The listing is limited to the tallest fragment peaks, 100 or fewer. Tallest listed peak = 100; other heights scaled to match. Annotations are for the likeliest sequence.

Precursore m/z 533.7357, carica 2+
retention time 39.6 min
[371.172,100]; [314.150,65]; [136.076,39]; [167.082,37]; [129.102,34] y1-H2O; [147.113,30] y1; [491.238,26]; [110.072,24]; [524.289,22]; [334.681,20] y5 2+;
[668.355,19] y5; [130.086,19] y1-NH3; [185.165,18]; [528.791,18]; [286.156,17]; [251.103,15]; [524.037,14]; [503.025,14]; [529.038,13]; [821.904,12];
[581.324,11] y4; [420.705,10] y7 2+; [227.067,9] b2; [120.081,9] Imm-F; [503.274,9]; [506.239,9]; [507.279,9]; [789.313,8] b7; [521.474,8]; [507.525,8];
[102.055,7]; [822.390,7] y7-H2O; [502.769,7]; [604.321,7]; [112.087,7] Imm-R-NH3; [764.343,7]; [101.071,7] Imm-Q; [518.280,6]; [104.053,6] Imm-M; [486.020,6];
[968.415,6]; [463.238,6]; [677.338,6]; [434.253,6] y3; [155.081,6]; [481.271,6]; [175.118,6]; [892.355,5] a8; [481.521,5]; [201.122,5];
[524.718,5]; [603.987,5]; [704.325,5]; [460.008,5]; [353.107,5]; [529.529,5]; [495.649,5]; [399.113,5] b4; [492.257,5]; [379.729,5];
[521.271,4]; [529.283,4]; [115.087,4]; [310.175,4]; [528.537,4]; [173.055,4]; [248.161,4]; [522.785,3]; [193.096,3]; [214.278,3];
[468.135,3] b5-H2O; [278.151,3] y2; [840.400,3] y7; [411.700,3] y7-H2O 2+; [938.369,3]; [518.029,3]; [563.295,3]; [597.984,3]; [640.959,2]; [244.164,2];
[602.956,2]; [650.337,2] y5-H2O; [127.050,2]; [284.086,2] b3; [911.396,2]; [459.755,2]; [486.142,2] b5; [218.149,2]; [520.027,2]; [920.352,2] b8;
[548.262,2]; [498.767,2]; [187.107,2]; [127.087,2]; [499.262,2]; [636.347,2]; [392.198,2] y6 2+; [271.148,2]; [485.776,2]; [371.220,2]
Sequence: (-17.03)-QDGDSFRMK
Conf.: 99%
Molecular formula: C44H67N13O16S | Share of listed intensity explained: 25% | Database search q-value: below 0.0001 | Protein: Cytoplasmic dynein 1 heavy chain 1 (Dync1h1, Q9JHU4) | Position in protein: 682-690 | Protein's organism: Mus musculus | Observed mass: 1065.457 Da

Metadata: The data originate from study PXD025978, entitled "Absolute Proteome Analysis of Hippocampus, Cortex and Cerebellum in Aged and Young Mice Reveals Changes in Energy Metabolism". Sample: Mus musculus. Experimental condition: strain: C57BL/10J; extract: SDS lysate, MED FASP LysC and trypsin digest. Digestion protease: trypsin. Instrument = Q Exactive HF; fragmentation = HCD.